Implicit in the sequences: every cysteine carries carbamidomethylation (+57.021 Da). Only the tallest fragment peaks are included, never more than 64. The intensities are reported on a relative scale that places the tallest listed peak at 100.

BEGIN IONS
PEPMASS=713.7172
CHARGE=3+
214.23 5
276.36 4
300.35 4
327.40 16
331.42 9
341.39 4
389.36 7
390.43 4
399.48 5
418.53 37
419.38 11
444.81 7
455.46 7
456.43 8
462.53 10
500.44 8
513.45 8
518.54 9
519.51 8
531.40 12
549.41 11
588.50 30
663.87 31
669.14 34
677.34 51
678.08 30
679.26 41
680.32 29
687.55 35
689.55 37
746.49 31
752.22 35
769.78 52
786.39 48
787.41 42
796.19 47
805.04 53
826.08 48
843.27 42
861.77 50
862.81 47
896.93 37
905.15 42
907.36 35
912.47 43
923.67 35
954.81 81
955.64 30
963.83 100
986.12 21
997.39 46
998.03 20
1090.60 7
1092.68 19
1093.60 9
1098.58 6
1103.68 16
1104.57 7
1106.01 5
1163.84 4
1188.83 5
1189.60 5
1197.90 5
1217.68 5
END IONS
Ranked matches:
1. NVLQFLATTDLSM(+15.99)TGISLAK	0.99
Modified residues: oxidation on M13
Formula: C94H159N23O31S
Precursor mass error: +0.2 ppm
Protein's organism: Gallus gallus
Assignments:
331.42 → y(3)
418.53 → y(4)
531.40 → y(5)
588.50 → y(6)
689.55 → y(7)
923.67 → y(9)
462.53 → y(9)^2
677.34 → y(13)^2
769.78 → y(15)^2
843.27 → y(16)^2
907.36 → y(17)^2
963.83 → y(18)^2
214.23 → b(2)
327.40 → b(3)
455.46 → b(4)
786.39 → b(7)
1103.68 → b(10)
805.04 → b(15)^2
861.77 → b(16)^2
905.15 → b(17)^2
997.39 → b(19)^2
513.45 → y(5)-H2O
796.19 → b(15)-H2O^2
419.38 → y(4) M+1
1104.57 → b(10) M+1

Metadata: The sample analysed here came from Gallus gallus. Protease for the digest: trypsin. What were the spectra measured on? LTQ Orbitrap Velos. Fragment tolerance: 0.5 m/z.